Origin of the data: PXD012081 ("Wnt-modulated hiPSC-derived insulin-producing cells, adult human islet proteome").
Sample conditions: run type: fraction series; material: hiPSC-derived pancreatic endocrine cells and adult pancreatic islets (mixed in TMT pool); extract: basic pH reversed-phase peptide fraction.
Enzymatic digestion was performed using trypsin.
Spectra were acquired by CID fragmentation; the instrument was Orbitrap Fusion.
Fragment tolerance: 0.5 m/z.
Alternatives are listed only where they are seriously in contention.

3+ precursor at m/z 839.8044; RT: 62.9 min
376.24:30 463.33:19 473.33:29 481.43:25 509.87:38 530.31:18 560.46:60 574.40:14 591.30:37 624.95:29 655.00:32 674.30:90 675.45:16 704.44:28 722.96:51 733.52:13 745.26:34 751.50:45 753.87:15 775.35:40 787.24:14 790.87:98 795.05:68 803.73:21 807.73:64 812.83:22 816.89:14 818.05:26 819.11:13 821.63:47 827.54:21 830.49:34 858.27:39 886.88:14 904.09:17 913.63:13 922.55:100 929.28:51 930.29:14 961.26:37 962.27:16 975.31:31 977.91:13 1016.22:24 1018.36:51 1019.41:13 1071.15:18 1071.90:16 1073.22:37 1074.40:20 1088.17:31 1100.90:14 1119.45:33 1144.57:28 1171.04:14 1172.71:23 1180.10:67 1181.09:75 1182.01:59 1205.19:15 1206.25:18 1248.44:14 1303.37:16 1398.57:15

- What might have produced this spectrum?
  (+229.16)-SGQGDALASGPVETGPMK(+229.16)K(+229.16)
Est. probability: 99%

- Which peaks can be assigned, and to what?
  376.24 -> y1, 733.52 -> y2, 961.26 -> y4, 1018.36 -> y5, 509.87 -> y5^2+, 1119.45 -> y6, 1248.44 -> y7, 624.95 -> y7^2+, 722.96 -> y9^2+, 751.50 -> y10^2+, 795.05 -> y11^2+, 530.31 -> y11^3+, 830.49 -> y12^2+, 886.88 -> y13^2+, 922.55 -> y14^2+, 1100.90 -> y18^2+, 745.26 -> b6, 858.27 -> b7, 929.28 -> b8, 1016.22 -> b9, 1073.22 -> b10, 1398.57 -> b13, 827.54 -> b16^2+, 674.30 -> b5 or y8^2+, 930.29 -> b8 13C, 962.27 -> y4 13C, 1019.41 -> y5 13C, 1074.40 -> b10 13C

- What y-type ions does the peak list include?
  y1, y2, y4, y5, y6, y7, y9, y10, y11, y12, y13, y14 and y18.

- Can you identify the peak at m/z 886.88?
  Peak m/z 886.88 -> y13^2+: the last 13 residues (LASGPVETGPMKK), charge 2+.

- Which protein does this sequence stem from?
  Serine/threonine-protein kinase mTOR (MTOR, P42345), residues 1239 to 1257.